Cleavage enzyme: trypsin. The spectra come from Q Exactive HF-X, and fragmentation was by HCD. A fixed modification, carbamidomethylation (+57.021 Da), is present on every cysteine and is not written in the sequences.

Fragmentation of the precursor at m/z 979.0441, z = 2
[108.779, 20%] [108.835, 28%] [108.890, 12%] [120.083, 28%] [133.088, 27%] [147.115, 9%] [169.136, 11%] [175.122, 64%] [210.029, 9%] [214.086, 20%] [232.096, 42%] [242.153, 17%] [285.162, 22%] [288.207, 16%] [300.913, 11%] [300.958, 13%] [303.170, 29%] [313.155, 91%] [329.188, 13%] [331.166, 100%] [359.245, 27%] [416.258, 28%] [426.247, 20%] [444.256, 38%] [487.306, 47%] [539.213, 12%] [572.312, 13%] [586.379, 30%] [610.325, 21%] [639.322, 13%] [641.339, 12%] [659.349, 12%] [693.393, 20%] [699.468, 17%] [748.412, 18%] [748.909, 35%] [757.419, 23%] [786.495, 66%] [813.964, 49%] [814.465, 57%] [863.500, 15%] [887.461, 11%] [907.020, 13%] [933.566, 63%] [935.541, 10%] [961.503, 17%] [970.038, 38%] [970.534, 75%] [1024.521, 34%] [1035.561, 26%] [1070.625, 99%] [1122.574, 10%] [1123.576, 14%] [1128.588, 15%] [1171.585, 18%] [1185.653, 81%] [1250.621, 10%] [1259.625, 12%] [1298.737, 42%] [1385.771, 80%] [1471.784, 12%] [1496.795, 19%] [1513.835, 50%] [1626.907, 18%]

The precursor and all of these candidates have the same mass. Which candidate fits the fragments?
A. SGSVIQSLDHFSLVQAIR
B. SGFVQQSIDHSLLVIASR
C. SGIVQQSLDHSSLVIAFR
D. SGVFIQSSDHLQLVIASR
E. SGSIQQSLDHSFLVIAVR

Pick A, SGSVIQSLDHFSLVQAIR. Ion matches (b and y): 25 for A, 2 for B, 2 for C, 4 for D and 4 for E.

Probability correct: 99%
Annotated peaks:
120.08,imm F
175.12,y1
214.09,b3-18
232.10,b3
242.15,internal IQ
288.21,y2
303.17,a4
313.16,b4-18
329.19,internal IQS
331.17,b4
359.25,y3
416.26,a5
444.26,b5
487.31,y4
572.31,b6
586.38,y5
641.34,b7-18
659.35,b7
693.39,y12(2+)
699.47,y6
748.41,y13-18(2+)
748.91,y13-17(2+)
757.42,y13(2+)
786.50,y7
813.96,y14(2+)
814.47,y14(2+)+i
863.50,y15(2+)
887.46,b9
907.02,y16(2+)
933.57,y8
970.04,prec-18(2+)
970.53,prec-17(2+)
1024.52,b10
1070.63,y9
1171.59,b11
1185.65,y10
1298.74,y11
1385.77,y12
1496.80,y13-17
1513.84,y13
1626.91,y14